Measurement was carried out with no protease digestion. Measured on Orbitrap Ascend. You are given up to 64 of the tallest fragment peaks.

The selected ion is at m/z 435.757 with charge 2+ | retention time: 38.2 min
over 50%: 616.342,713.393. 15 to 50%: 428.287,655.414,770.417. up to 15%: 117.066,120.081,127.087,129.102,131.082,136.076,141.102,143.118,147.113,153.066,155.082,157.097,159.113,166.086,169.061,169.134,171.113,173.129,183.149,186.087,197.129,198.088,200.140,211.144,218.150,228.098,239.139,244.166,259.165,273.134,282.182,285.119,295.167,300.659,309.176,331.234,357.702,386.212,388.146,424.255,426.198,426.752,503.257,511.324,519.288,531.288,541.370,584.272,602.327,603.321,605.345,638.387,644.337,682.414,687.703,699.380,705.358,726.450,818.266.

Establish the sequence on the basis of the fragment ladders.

The uncharged mass of the precursor at m/z 435.757 (2+) is 869.499 Da.

y series, read from the C-terminus, beginning at water plus a proton (19.018):
y1 147.113: +128.095 = K
y2 218.150: +71.037 = A
y3 331.234: +113.084 = L/I
y4 428.287: +97.053 = P
y5 541.370: +113.083 = L/I
y6 655.414: +114.044 = N
y7 726.450: +71.036 = A
Mass difference, last y ion to MH+: 144.06 = a gap consistent with G + S

Sequence with mass gaps: (144.06 Da)ANLPLAK. Mass does not tell L from I, so L stands for either.

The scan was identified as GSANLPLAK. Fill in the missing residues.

GS accounts for the 144.06 gap (calc. 144.053).
The peptide's calculated mass is 869.497 Da.

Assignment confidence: 99%
Fragment ions: 117.066: a2, 129.102: y1-H2O, 147.113: y1, 198.088: b3-H2O, 200.140: y2-H2O, 218.150: y2, 282.182: internal PLA, 331.234: y3, 426.198: b5-NH3, 426.752: prec-H2O(2+), 428.287: y4, 541.370: y5, 638.387: y6-NH3, 655.414: y6, 726.450: y7
Probable second peptide in the scan: VGPPGRSSL [z=2] - 157.097: b2, 519.288: y5, 616.342: y6, 713.393: y7, 770.417: y8